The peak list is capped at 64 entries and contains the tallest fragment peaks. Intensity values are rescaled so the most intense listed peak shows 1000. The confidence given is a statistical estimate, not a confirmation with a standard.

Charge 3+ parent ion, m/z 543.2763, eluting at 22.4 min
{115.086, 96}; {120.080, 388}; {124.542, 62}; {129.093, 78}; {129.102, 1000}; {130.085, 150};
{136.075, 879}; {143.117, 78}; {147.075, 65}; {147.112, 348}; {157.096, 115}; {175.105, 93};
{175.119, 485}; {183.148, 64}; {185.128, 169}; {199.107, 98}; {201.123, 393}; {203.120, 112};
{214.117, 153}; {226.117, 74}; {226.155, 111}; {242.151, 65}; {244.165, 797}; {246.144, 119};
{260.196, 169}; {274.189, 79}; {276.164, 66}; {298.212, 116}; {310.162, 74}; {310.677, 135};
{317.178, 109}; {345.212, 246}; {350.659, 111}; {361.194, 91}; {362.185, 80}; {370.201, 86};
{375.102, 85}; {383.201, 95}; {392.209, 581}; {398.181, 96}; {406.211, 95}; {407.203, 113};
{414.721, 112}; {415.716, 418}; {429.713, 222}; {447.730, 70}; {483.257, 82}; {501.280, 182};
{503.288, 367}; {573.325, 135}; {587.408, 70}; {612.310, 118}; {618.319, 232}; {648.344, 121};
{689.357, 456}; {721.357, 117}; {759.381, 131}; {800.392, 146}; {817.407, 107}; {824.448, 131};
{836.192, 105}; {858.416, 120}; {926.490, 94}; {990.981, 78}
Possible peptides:
#1 TRKDFYQADTQVR - 99%
Modifications: none; Elemental formula: C70H110N22O23; Calculated mass: 1626.8114 Da; Mass error: -2.7 ppm; Cleavages seen: 8 of 12; Protein match: 2-isopropylmalate synthase (leuA, A0A0K2G8K3); Location: 250-262; Organism: Nitrospira moscoviensis; Measured neutral mass: 1626.807 Da; Order taken from the database: T1-D4, T10-Q11
Marked peaks: 175.119 is y1 | 274.189 is y2 | 503.288 is y4 | 618.319 is y5 | 689.357 is y6 | 817.407 is y7 | 501.280 is b4 | 648.344 is b5 | 406.211 is b6++ | 800.392 is y7-NH3 | 120.080 is F immonium | 136.075 is Y immonium

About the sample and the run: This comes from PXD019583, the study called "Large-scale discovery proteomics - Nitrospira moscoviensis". Taxonomy: Nitrospira moscoviensis. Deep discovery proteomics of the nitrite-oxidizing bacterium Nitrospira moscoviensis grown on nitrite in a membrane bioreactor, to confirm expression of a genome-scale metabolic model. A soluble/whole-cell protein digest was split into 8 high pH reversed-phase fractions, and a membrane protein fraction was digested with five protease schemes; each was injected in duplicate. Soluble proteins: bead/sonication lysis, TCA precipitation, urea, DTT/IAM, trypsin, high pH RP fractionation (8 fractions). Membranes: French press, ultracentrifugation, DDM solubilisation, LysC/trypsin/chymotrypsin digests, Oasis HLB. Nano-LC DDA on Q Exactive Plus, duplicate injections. Conditions of this sample: run type: fraction series; strain: M-1; genome: NZ_CP011801.1; material: cells; medium: NOB mineral salts medium with nitrite; setting: membrane bioreactor, steady state; extract: soluble protein fraction, high pH reversed-phase fractionated; fraction: high pH fraction 3. Digestion protease: trypsin.